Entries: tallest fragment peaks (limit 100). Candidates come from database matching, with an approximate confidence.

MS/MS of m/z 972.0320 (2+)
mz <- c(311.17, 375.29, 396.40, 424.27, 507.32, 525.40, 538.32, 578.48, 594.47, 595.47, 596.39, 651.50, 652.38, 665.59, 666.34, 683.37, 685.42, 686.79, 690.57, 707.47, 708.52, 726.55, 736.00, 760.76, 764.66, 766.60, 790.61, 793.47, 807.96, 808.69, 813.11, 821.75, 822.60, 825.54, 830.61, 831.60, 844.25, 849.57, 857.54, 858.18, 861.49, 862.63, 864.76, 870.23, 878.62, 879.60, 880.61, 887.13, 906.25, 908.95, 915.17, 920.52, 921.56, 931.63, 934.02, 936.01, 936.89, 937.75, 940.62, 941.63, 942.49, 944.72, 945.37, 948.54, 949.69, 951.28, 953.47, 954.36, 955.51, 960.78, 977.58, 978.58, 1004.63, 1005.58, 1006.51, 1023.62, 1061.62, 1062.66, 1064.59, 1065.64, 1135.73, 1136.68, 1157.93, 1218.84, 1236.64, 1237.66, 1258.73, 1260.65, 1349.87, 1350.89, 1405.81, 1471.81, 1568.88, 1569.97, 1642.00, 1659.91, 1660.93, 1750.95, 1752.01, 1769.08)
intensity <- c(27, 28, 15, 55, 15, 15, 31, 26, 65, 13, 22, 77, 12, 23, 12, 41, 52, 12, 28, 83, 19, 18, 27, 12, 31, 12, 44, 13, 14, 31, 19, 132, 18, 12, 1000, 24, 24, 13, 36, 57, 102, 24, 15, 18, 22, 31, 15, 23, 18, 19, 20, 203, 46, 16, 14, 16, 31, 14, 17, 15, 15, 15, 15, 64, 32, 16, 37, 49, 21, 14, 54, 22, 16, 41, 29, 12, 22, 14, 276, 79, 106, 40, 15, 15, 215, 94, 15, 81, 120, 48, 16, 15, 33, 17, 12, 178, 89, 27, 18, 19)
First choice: (+57.02)-ILPNVITASGPGDLYTVR
Certainty: 0.70
Matched peaks: 830.61 (y_16++), 1064.59 (y_10), 1236.64 (y_12), 920.52 (y_8), 1659.91 (y_16), 821.75 (y_16-H2O++), 1349.87 (y_13), 1135.73 (y_11), 861.49 (b_8-H2O), 1237.66 (y_12 M+1), 1660.93 (y_16 M+1), 707.47 (b_6), 1065.64 (y_10 M+1), 651.50 (y_5), 594.47 (b_5), 948.54 (b_9-H2O), 977.58 (y_9), 1350.89 (y_13 M+1), 921.56 (y_8 M+1), 790.61 (b_7-H2O), 1005.58 (b_10-H2O), 1136.68 (y_11 M+1), 1568.88 (b_15), 808.69 (b_7), 538.32 (y_4), 879.60 (b_8), 1006.51 (b_10-H2O M+1), 375.29 (y_3), 690.57 (b_6-NH3), 1750.95 (b_17-H2O), 887.13 (y_17++), 978.58 (y_9 M+1), 708.52 (b_6 M+1), 1569.97 (b_15 M+1), 880.61 (b_8 M+1), 595.47 (b_5 M+1), 652.38 (y_5 M+1)

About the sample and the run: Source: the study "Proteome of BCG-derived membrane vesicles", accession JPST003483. The biological source of the sample is Mycobacterium tuberculosis variant bovis BCG. Sample details: strain: BCG; material: membrane vesicles; extract: SDS-PAGE in-gel tryptic digest. For digestion, trypsin was used. Instrument of acquisition: LTQ Orbitrap Velos Pro. The fragment scans are low resolution (about ±0.5 m/z).